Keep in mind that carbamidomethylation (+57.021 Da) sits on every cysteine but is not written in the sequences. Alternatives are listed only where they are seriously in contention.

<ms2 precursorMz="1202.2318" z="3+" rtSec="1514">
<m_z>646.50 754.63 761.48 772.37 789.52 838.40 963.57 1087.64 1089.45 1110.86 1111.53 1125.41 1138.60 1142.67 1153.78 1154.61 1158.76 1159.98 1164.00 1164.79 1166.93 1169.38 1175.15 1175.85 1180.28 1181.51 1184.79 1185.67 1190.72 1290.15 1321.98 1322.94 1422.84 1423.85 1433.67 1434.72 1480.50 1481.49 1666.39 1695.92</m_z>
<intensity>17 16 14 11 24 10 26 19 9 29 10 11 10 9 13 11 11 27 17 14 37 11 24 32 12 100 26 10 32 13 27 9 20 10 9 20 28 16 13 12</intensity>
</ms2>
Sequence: DVMQNHLLQM(+15.99)LCLVAMEKPASTN(+0.98)SDDVRDEK (prob. 25%); alternatively DVMQNHLLQMLCLVAM(+15.99)EKPASTN(+0.98)SDDVRDEK (prob. 10%); alternatively DVMQNHLLQ(+0.98)MLCLVAM(+15.99)EKPASTNSDDVRDEK (prob. 5%)
Observed mass: 3603.674 Da
Peak assignments for the first candidate: 1181.51 (y21-H2O++ or y21-NH3++), 1110.86 (b29+++), 1480.50 (b26++), 1321.98 (b23++), 963.57 (y8), 1434.72 (y13), 1422.84 (b25++), 1087.64 (y28+++), 1164.00 (y30+++), 646.50 (y5), 761.48 (y6), 1153.78 (b30+++), 1695.92 (y29++), 838.40 (b7)

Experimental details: The sample is from Homo sapiens. Conditions of this sample: strain: HEK293T; material: Flag-immunopurified G6PD from cells; genotype: G6PD site-specific acetyl-lysine K432; extract: in-gel trypsin digest of G6PD band. The proteins had been digested by trypsin. Data were collected with CID fragmentation on LTQ Orbitrap. MS2 resolution: low (0.5 m/z tolerance).